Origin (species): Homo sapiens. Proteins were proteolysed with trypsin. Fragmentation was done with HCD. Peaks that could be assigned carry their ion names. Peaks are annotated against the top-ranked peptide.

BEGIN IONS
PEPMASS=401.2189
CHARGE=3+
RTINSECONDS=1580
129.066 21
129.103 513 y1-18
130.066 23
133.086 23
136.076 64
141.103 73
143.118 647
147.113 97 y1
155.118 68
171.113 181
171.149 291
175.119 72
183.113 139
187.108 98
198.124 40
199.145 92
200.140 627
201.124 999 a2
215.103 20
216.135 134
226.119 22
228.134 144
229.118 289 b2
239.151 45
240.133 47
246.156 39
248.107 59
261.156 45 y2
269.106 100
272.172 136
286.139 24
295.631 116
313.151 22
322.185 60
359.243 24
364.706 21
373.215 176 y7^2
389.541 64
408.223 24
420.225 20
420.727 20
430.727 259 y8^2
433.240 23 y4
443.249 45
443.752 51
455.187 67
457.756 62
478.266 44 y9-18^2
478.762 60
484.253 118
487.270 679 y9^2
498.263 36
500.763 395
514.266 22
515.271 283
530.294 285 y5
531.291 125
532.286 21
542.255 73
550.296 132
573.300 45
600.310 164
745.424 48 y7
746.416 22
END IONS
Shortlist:
1. N(+0.98)ILDSKPTANK, 99%
Elemental formula: C51H88N14O19
Source protein: Coronin-1C (CORO1C, Q9ULV4)
Position in protein: 408-418
Stretches of unproven order: N1-I2, S5-K6, T8-A9